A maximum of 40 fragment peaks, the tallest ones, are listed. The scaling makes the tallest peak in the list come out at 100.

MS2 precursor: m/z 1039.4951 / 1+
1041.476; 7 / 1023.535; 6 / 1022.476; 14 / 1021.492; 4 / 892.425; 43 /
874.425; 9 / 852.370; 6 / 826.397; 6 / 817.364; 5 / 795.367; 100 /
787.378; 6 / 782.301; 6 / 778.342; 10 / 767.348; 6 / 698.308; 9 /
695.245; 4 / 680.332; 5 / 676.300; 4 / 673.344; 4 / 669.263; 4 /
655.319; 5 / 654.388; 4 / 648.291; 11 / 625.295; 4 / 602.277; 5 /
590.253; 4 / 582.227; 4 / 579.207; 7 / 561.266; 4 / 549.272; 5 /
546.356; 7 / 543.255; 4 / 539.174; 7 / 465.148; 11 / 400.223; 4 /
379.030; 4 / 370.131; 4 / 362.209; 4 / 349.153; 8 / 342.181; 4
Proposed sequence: FPPPSFNSF, almost certain, 99%
Mods: none | Formula: C52H66N10O13 | Calculated mass: 1038.4811 Da | Explained intensity: 60% | Cleavages seen: 6 of 8 | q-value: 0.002 | Protein: Ribonuclease 3 (DROSHA, Q9NRR4) | Species: Homo sapiens | Neutral mass: 1038.488 Da
Fragment annotation:
- 698.308: y6
- 795.367: y7
- 892.425: y8
- 342.181: b3
- 673.344: b6
- 787.378: b7
- 874.425: b8
- 349.153: y3-H2O
- 778.342: y7-NH3
- 655.319: b6-H2O
- 1021.492: precursor-H2O
- 1022.476: precursor-NH3
- 543.255: internal PPSFN

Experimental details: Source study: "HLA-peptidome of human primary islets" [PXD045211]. In terms of species, the sample is from Homo sapiens. Protease digestion: not performed. The measurements were made on timsTOF SCP.